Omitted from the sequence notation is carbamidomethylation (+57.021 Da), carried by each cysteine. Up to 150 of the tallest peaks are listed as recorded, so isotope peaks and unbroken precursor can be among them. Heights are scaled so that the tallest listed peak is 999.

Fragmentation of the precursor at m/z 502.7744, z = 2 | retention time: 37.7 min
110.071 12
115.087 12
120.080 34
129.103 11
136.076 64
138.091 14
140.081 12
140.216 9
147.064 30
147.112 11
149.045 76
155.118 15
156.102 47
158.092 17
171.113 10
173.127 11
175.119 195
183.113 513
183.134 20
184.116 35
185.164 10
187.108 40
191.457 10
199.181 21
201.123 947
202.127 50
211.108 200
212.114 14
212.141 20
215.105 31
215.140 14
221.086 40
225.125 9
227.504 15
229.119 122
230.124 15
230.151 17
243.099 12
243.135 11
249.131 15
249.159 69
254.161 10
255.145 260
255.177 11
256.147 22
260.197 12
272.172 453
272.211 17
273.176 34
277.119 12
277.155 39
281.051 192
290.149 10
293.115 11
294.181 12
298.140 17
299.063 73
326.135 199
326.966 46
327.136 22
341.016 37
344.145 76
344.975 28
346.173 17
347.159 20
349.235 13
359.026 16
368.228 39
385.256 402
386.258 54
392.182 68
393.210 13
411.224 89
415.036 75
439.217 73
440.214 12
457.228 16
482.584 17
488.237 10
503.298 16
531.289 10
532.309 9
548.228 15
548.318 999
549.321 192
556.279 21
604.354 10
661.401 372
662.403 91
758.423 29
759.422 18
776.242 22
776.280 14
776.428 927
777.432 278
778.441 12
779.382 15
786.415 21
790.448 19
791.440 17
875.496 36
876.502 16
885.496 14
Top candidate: EVDLYLPR (high, 99%)
Modifications: none
Elemental formula: C46H73N11O14
Calculated monoisotopic mass: 1003.5338 Da
Intensity explained: 75%
Bonds covered: 7 of 7
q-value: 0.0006
Order not fixed by the main ion series: none
Marked peaks:
* 175.119 = y1 +R
* 272.172 = y2 +P
* 385.256 = y3 +L
* 548.318 = y4 +Y
* 661.401 = y5 +L
* 776.428 = y6 +D
* 875.496 = y7 +V
* 229.119 = b2 +EV
* 344.145 = b3 +D
* 457.228 = b4 +L
* 158.092 = y1-NH3
* 254.161 = y2-H2O
* 255.145 = y2-NH3
* 368.228 = y3-NH3
* 531.289 = y4-NH3
* 758.423 = y6-H2O
* 211.108 = b2-H2O
* 326.135 = b3-H2O
* 439.217 = b4-H2O
* 201.123 = a2
* 249.159 = internal LY-CO
* 277.155 = internal LY
* 392.182 = internal DLY
* 136.076 = immonium Y
* 202.127 = a2 13C
* 230.124 = b2 13C
* 256.147 = y2-NH3 13C
* 273.176 = y2 13C
* 327.136 = b3-H2O 13C
* 386.258 = y3 13C
* 549.321 = y4 13C
* 662.403 = y5 13C
* 759.422 = y6-H2O 13C
* 777.432 = y6 13C
* 778.441 = y6 13C2
* 876.502 = y7 13C

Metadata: The sample material stems from Bos taurus. The digest was prepared with trypsin. Spectra were recorded on Q Exactive HF using HCD fragmentation.